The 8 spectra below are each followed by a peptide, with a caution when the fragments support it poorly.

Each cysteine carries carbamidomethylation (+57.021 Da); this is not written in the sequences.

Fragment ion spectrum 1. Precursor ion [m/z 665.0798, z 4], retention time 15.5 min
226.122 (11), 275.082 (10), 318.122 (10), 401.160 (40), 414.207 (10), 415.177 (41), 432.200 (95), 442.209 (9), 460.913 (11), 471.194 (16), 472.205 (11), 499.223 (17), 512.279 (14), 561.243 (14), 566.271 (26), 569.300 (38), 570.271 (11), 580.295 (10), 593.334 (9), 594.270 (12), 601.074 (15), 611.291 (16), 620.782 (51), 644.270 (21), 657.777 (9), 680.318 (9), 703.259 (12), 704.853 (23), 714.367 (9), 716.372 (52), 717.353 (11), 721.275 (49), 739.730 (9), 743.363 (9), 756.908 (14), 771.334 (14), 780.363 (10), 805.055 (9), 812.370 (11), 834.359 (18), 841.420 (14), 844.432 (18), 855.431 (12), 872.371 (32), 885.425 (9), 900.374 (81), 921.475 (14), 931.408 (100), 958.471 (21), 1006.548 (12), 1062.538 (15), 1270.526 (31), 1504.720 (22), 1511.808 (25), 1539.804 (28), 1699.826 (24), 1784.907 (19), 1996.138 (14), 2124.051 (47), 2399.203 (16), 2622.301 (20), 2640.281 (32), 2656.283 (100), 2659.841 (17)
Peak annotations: 512.279 y4 | 569.300 y5 | 716.372 y6 | 844.432 y7 | 958.471 y8 | 780.363 y13++ | 2124.051 y18 | 1062.538 y18++ | 2399.203 y20 | 1539.804 b13 | 1699.826 b14 | 414.207 y7-NH3++ | 855.431 b7-H2O | 704.853 b12-H2O++ | 841.420 b14-H2O++ | 1511.808 a13 | 442.209 int PCAL | 471.194 int FGHE
Proposed peptides:
#1 EEFKPNKPKPCALCNQFGHEVK - very likely, 90%

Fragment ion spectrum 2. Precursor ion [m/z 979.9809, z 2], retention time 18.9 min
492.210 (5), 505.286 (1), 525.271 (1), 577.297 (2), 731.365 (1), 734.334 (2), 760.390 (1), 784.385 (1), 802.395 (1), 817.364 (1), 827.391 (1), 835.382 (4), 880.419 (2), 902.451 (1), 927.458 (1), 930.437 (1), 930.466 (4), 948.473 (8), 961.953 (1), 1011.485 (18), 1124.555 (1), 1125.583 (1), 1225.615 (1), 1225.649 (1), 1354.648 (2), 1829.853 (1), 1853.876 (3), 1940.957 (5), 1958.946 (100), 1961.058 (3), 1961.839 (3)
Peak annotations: 827.391 y8 | 1011.485 y10 | 1124.555 y11 | 1225.615 y12 | 1354.648 y13 | 880.419 y16++ | 492.210 b4 | 734.334 b6 | 835.382 b7 | 948.473 b8 | 817.364 b7-H2O | 930.466 b8-H2O | 1958.946 precursor
Proposed peptides:
#1 AQEYLETLPSGEHSGVNK - very likely, 90%

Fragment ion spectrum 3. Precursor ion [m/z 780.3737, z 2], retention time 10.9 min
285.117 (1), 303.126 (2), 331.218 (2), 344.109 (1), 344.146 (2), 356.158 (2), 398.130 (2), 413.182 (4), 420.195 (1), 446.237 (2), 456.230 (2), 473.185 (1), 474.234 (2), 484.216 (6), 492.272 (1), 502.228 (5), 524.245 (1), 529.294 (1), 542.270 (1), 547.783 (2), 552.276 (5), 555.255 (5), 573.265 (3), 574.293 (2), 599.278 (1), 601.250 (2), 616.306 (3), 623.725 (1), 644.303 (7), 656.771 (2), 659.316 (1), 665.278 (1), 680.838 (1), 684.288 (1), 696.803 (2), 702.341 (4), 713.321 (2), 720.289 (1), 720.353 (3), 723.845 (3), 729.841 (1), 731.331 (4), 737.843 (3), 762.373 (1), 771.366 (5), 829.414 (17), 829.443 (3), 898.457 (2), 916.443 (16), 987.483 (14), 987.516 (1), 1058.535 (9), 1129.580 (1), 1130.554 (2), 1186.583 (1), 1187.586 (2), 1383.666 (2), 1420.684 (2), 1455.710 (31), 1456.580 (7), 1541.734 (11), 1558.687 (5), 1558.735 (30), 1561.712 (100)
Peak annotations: 574.293 y6 | 829.414 y9 | 916.443 y10 | 987.483 y11 | 1058.535 y12 | 1129.580 y13 | 1186.583 y14 | 303.126 b4 | 502.228 b7 | 573.265 b8 | 644.303 b9 | 731.331 b10 | 1383.666 y17-H2O | 285.117 b4-H2O | 356.158 b5-H2O | 413.182 b6-H2O | 484.216 b7-H2O | 555.255 b8-H2O | 713.321 b10-H2O | 474.234 a7 | 616.306 a9 | 771.366 precursor-H2O++
Proposed peptides:
#1 ASGSAGAAASPSAAAAGER - very likely, 90%

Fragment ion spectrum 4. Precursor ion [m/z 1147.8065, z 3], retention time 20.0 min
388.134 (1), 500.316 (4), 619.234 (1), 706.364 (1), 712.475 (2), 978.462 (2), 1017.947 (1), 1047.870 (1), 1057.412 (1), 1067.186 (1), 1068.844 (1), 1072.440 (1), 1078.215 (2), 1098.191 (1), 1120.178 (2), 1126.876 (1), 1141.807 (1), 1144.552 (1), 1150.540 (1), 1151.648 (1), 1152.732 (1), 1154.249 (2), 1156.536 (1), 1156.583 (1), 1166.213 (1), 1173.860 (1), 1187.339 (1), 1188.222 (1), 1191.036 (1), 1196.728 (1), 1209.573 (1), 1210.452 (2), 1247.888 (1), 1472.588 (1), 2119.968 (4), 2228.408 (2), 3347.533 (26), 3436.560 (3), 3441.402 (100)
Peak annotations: 500.316 y4 | 712.475 y6 | 2119.968 y19 | 706.364 y13-H2O++ | 1141.807 precursor-H2O+++ | 3441.402 precursor
Proposed peptides:
#1 EVEEDSEDEEMSEDEDDSSGEEEVVIPQKK - toss-up, 60%

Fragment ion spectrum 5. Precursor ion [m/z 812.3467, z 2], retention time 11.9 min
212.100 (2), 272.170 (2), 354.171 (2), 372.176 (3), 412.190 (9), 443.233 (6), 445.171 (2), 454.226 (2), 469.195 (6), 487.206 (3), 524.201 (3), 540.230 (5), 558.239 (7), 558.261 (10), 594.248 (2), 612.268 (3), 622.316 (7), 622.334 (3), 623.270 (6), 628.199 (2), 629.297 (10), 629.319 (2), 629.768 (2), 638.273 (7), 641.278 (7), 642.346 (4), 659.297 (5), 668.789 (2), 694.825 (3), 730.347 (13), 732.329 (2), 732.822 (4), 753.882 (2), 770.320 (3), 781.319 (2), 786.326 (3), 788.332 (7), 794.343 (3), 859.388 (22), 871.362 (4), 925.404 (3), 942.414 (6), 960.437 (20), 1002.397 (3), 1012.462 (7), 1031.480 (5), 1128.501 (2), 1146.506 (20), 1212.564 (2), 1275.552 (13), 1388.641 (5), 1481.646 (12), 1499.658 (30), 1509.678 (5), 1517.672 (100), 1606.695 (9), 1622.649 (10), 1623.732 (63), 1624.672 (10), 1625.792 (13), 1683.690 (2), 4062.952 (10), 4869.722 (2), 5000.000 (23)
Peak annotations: 454.226 y4 | 622.316 y6 | 1012.462 y10 | 1509.678 y15 | 212.100 b2 | 412.190 b4 | 612.268 b6 | 786.326 b8 | 1002.397 b10 | 524.201 b5-NH3 | 594.248 b6-H2O
Proposed peptides:
#1 NPAEEASSSEPAGSYK - very likely, 90%

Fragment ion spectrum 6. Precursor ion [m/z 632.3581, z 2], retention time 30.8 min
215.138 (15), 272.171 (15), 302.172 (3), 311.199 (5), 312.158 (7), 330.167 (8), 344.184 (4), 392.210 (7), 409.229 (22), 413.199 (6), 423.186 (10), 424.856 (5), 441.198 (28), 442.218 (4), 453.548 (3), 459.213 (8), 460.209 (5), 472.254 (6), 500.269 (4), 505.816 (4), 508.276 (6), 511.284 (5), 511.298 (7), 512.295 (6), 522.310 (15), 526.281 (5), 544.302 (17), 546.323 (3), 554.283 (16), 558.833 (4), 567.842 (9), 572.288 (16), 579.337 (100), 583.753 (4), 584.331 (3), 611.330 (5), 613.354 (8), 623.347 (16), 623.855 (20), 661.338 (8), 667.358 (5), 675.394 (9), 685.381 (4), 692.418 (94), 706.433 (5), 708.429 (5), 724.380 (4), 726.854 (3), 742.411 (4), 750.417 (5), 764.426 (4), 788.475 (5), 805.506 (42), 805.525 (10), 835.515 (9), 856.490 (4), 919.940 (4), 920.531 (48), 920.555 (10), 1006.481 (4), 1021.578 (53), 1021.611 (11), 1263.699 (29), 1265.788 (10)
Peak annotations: 272.171 y2 | 409.229 y3 | 522.310 y4 | 579.337 y5 | 692.418 y6 | 805.506 y7 | 920.531 y8 | 1021.578 y9 | 511.298 y9++ | 567.842 y10++ | 344.184 b3 | 459.213 b4 | 572.288 b5 | 685.381 b6 | 742.411 b7 | 392.210 y3-NH3 | 675.394 y6-NH3 | 788.475 y7-NH3 | 558.833 y10-H2O++ | 441.198 b4-H2O | 554.283 b5-H2O | 667.358 b6-H2O | 724.380 b7-H2O | 215.138 a2 | 544.302 a5 | 623.347 precursor-H2O++ | 623.855 precursor-NH3++ | 1263.699 precursor | 312.158 int LTD-H2O | 330.167 int LTD
Proposed peptides:
#1 ELTDLLGLHPR - near certain, 99%

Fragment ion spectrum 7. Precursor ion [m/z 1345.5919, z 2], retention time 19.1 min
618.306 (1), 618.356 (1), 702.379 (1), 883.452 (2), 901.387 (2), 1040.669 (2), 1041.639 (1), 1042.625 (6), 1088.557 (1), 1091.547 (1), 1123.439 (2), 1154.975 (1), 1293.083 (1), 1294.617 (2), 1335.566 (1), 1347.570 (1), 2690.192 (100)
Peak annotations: 1123.439 b11 | 883.452 y9-NH3
Proposed peptides:
#1 EAYSGCSGPVDPECSPPPSTSAPVNK - toss-up, 60%

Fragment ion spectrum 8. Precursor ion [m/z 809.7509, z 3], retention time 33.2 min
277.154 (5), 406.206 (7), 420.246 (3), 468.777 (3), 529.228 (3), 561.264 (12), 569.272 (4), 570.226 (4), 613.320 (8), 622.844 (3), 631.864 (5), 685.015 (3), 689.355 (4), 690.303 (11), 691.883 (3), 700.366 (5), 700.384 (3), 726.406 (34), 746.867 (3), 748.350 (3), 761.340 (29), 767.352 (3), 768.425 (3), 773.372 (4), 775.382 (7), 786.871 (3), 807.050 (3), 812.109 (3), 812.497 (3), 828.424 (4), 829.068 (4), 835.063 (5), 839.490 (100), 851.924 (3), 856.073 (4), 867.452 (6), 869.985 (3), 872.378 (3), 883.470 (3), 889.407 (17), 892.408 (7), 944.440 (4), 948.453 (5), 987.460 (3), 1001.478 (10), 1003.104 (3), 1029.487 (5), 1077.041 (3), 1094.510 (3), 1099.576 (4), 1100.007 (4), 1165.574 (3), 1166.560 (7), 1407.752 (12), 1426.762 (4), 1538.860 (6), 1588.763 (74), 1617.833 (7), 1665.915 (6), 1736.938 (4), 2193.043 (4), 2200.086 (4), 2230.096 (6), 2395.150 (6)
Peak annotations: 561.264 y5 | 690.303 y6 | 761.340 y7 | 889.407 y8 | 1588.763 y14 | 613.320 b5 | 726.406 b6 | 839.490 b7 | 420.246 b7++ | 468.777 b8++ | 631.864 b11++ | 1538.860 b13 | 872.378 y8-NH3 | 622.844 b11-H2O++ | 1407.752 b12-H2O | 277.154 int YL | 700.366 int PPQTYL
Proposed peptides:
#1 RGNVWLIPPQTYLQAEAEEGR - very likely, 90%

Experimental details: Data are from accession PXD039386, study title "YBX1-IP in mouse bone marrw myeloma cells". Species: Mus musculus. Sample details: material: bone marrow myeloma cells; treatment: immunoprecipitation with anti-YBX1 antibody; extract: YBX1 immunoprecipitate, in-gel trypsin digest. Protease: trypsin. Run on Q Exactive HF, fragmented with CID.